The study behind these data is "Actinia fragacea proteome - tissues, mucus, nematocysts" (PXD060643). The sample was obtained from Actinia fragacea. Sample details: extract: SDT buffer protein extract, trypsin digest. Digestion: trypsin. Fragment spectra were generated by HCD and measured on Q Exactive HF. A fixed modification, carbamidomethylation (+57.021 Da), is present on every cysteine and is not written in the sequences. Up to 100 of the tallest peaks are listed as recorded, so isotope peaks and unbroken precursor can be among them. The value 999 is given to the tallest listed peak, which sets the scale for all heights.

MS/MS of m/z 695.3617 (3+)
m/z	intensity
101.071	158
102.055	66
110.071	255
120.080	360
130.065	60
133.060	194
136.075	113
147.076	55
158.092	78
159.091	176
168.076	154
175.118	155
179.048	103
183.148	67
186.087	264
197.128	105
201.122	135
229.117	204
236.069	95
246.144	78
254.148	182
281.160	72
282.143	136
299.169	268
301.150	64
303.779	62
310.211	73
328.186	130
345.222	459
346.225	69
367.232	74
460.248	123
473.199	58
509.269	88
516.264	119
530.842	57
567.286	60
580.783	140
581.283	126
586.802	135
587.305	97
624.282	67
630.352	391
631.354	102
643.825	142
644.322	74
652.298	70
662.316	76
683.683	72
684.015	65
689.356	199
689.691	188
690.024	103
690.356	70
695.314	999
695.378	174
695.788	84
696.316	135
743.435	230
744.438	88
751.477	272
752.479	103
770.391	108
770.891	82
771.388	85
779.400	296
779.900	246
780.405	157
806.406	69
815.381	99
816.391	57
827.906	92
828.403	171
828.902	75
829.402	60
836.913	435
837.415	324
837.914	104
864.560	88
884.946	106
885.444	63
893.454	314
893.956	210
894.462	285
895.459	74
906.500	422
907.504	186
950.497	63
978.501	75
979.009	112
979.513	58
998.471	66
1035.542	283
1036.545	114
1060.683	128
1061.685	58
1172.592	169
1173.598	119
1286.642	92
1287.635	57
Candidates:
1. QGILDGTLNHEYLGIDGLR, probability 99%
Modified residues: none
Elemental formula: C91H146N26O30
Error: -3.1 ppm
Matched intensity: 68%
Peptide ends: one end was not made by the enzyme
Residues the ladder does not order: G6-L8, G14-I15, G17-L18
Peak identities: 345.222 (y3+), 836.913 (y15++), 906.500 (y8+), 630.352 (y6+), 837.415 (y15++ M+1), 893.454 (y16++), 779.400 (y14++), 894.462 (y16++ M+2), 1035.542 (y9+), 299.169 (b3+), 186.087 (b2+), 110.071 (imm. H), 779.900 (y14++ M+1), 743.435 (y7+), 893.956 (y16++ M+1), 229.117 (LD internal), 689.356 (precursor-H2O+++), 689.691 (precursor-H2O+++ M+1), 907.504 (y8+ M+1), 828.403 (y15-NH3++), 1172.592 (y10+), 101.071 (a1+), 780.405 (y14++ M+2), 175.118 (y1+), 168.076 (b2-H2O+), 643.825 (y11++), 580.783 (b11-H2O++), 282.143 (b3-NH3+), 201.122 (LD-CO internal), 586.802 (y10++), 581.283 (b11-H2O++ M+1), 460.248 (y4+), 1173.598 (y10+ M+1), 516.264 (b10-H2O++), 1036.545 (y9+ M+1), 136.075 (imm. Y), 979.009 (y18++ M+1), 770.391 (y14-H2O++), 884.946 (y16-NH3++), 837.914 (y15++ M+2), 690.024 (precursor-H2O+++ M+2), 631.354 (y6+ M+1), 587.305 (y10++ M+1), 827.906 (y15-H2O++), 1286.642 (y11+), 744.438 (y7+ M+1), 509.269 (b5-H2O+), 771.388 (y14-H2O++ M+2), 770.891 (y14-H2O++ M+1), 158.092 (a2+), 662.316 (b12-H2O++), 828.902 (y15-NH3++ M+1), 978.501 (y18++), 644.322 (y11++ M+1), 281.160 (b3-H2O+), 690.356 (precursor-H2O+++ M+3), 346.225 (y3+ M+1), 102.055 (imm. E), 885.444 (y16-NH3++ M+1), 829.402 (y15-NH3++ M+2), 979.513 (y18++ M+2), 1287.635 (y11+ M+1)